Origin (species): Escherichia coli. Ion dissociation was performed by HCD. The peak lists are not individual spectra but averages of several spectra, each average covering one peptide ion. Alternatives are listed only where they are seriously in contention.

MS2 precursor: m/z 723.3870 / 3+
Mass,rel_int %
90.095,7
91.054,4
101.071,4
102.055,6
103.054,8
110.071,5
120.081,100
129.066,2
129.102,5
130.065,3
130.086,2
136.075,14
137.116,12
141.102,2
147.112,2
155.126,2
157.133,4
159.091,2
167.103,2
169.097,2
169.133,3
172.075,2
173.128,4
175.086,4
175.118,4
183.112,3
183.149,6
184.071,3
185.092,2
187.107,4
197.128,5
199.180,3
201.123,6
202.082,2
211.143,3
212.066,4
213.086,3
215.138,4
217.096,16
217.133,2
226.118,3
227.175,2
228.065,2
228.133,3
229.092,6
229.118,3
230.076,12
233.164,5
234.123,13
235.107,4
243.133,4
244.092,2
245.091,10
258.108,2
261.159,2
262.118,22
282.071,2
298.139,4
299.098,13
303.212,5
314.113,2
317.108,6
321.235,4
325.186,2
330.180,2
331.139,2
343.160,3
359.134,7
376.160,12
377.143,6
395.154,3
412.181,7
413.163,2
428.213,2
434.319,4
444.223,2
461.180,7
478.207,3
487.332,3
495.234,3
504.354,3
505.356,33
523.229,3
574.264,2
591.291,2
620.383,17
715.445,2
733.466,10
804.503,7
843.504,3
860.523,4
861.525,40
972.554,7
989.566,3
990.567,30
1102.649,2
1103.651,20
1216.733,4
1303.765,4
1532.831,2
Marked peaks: 321.235 y2, 434.319 y3, 505.356 y4, 620.383 y5, 733.466 y6, 804.503 y7, 861.525 y8, 990.567 y9, 1103.651 y10, 1216.733 y11, 1303.765 y12, 1532.831 y14, 262.118 b2, 376.160 b3, 523.229 b4, 972.554 y9-H2O, 245.091 b2-NH3, 359.134 b3-NH3, 234.123 a2, 495.234 a4, 101.071 int. GA-CO, 129.066 int. GA, 173.128 int. SL-CO, 183.112 int. SL-H2O, 199.180 int. LL-CO, 201.123 int. SL, 202.082 int. ND-CO, 215.138 int. LE-CO, 227.175 int. LL, 228.133 int. IN, 229.092 int. NN, 229.118 int. ID, 230.076 int. ND, 233.164 int. FI-CO, 243.133 int. LE, 258.108 int. EGA, 261.159 int. FI, 299.098 int. NDS-H2O, 317.108 int. NDS, 343.160 int. IND, 102.055 Imm-E, 120.081 Imm-F
Assignment: FNNFINDSLLEGAIDALK(+8)R(+10)
ID confidence: 0.99
Calculated monoisotopic mass: 2167.1392 Da
Share of listed intensity explained: 67%
Taxon: Escherichia coli